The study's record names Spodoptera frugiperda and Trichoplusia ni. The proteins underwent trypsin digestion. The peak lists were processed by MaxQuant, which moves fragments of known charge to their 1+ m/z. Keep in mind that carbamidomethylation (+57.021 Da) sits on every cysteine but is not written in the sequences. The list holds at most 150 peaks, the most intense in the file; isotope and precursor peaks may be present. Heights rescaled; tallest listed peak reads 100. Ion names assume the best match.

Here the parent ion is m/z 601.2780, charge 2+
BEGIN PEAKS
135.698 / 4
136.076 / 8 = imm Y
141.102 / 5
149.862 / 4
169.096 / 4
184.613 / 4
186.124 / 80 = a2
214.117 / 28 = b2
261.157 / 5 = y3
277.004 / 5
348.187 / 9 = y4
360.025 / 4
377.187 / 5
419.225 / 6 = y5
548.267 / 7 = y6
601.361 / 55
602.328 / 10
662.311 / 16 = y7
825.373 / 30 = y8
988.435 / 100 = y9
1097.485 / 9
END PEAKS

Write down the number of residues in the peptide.
A total of 11 residues.

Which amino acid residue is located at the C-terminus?
K, that is, lysine.

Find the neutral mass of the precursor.
Multiplying (m/z − 1.00728) by 2 gives a neutral mass of 1200.541 Da.

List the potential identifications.
NVYYNEASGGK
Est. probability: 0.99

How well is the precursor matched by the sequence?
m/z calculated: 601.2778. Resulting error: +0.3 ppm.

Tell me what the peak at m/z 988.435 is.
m/z 988.435 represents y9, namely the last 9 residues (YYNEASGGK), charge 1+.